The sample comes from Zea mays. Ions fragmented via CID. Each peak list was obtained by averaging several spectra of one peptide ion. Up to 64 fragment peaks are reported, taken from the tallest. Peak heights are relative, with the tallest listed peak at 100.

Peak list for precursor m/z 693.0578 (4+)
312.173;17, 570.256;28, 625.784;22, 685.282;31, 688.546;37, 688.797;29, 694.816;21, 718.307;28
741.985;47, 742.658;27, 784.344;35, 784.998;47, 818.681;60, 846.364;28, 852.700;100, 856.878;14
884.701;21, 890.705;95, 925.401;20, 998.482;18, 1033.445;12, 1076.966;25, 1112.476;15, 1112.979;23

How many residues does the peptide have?
Residue count: 24.

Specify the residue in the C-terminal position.
The residue is arginine (R).

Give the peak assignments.
y2 +HR = 312.173, y4 +EE = 570.256, y5 +D = 685.282, y6 +V = 784.344, y8 +TI = 998.482, y10++ +HD = 625.784, y14++ = 856.878, y15++ +H = 925.401, y17++ +TD = 1033.445, y18++ +S = 1076.966, y18+++ = 718.307, y19++ +A = 1112.476, y19+++ = 741.985, y20+++ +E = 784.998, y21+++ +T = 818.681, y23+++ +DT = 890.705, precursor-H2O++++ = 688.546, precursor-NH3++++ = 688.797, y19++ isotope = 1112.979

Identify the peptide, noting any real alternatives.
VDTTEASTDHTSHHHDTIVDEEHR
Assignment confidence: 99%

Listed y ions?
y2, y4, y5, y6, y8, y10, y14, y15, y17, y18, y19, y20, y21 and y23.

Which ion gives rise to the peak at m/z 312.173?
It is y2 at m/z 312.173: the last 2 residues (HR), charge 1+.